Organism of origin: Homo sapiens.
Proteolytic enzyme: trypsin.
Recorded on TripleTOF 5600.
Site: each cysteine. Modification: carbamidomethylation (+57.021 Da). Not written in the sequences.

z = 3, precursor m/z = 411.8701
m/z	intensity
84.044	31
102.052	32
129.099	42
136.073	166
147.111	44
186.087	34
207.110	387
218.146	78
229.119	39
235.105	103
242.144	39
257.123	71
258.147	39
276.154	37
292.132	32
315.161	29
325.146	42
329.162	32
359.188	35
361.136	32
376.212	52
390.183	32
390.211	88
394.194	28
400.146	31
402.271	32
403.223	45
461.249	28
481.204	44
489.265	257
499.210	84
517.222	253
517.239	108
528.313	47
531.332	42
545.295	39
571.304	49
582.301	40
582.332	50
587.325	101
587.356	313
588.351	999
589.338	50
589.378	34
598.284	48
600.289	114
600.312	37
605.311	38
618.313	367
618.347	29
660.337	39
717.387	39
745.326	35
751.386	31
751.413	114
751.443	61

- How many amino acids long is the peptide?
  Its length is 12 residues.

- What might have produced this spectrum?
  VGGTSDVEVNEK 0.99

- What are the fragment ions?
  immonium E-H2O 84.044
a2 129.099
y1 147.111
y2-H2O 258.147
y2 276.154
b4 315.161
y6++ 359.188
y4 489.265
b6-H2O 499.210
b6 517.222
b7-H2O 598.284
y5-H2O 600.289
y5 618.313
y6 717.387
b8 745.326

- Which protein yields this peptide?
  60 kDa heat shock protein, mitochondrial (HSPD1, P10809), residues 406 to 417.

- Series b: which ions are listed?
  b4, b6 and b8.

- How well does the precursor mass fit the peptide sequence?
  The m/z should be 411.8701 in theory, so the error is 0.0 ppm.